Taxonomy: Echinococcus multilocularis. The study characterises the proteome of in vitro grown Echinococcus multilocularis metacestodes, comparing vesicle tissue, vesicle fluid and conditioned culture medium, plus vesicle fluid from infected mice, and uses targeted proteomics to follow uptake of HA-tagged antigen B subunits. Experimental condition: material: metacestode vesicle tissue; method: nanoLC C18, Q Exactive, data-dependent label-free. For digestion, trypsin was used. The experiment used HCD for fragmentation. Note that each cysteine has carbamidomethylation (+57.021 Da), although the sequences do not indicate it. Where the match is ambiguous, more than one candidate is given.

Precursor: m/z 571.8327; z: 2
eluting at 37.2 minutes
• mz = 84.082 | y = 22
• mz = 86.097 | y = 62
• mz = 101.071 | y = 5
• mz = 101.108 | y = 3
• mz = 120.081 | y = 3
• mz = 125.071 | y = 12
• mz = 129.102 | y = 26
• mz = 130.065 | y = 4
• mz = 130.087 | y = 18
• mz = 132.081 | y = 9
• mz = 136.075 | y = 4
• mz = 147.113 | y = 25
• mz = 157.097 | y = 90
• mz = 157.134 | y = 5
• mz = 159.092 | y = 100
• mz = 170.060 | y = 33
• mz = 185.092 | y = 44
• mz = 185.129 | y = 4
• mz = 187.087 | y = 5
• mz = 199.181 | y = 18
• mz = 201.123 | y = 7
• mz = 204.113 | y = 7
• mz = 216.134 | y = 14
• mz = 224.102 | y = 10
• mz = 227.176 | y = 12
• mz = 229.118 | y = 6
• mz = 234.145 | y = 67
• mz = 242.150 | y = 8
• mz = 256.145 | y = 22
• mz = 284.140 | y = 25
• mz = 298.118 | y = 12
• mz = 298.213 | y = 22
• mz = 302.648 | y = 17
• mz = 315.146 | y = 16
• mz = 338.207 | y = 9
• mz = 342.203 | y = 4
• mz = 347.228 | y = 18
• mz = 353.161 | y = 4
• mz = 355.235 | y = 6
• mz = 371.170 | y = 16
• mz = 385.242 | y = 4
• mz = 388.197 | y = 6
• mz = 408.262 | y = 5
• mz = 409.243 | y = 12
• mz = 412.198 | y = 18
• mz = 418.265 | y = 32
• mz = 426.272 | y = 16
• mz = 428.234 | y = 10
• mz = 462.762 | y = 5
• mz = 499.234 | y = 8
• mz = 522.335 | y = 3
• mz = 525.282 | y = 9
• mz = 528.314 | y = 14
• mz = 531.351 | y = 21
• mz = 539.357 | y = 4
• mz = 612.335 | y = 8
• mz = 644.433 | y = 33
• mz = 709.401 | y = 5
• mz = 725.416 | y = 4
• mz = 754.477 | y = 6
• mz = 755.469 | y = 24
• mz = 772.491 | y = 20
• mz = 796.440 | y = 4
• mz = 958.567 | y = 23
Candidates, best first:
1. SPWQLIAISK: confident, 99%
Mods: none; Molecular formula: C54H87N13O14; Explained intensity: 82%; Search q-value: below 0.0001; Protein match: Annexin (EmuJ_000041200, A0A087VWP5); Protein positions: 231-240; Order taken from the database: none
Annotated peaks: [(84.082, "Imm-K-NH3"), (86.097, "Imm-L/I"), (101.071, "Imm-Q"), (101.108, "Imm-K"), (129.102, "y1-H2O"), (130.087, "y1-NH3"), (147.113, "y1"), (157.097, "a2"), (157.134, "IA-CO internal"), (159.092, "Imm-W"), (185.092, "b2"), (185.129, "IA internal"), (199.181, "LI-CO internal"), (201.123, "IS internal"), (216.134, "y2-H2O"), (227.176, "LI internal"), (234.145, "y2"), (242.150, "QL internal"), (256.145, "PW-CO internal"), (284.140, "PW internal"), (298.213, "LIA internal"), (315.146, "WQ internal"), (347.228, "y3"), (353.161, "b3-H2O"), (355.235, "QLI internal"), (371.170, "b3"), (385.242, "IAIS internal"), (412.198, "PWQ internal"), (418.265, "y4"), (426.272, "QLIA internal"), (499.234, "b4"), (525.282, "PWQL internal"), (528.314, "y9++"), (531.351, "y5"), (644.433, "y6"), (709.401, "PWQLIA internal"), (754.477, "y7-H2O"), (755.469, "y7-NH3"), (772.491, "y7"), (796.440, "b7"), (958.567, "y8")]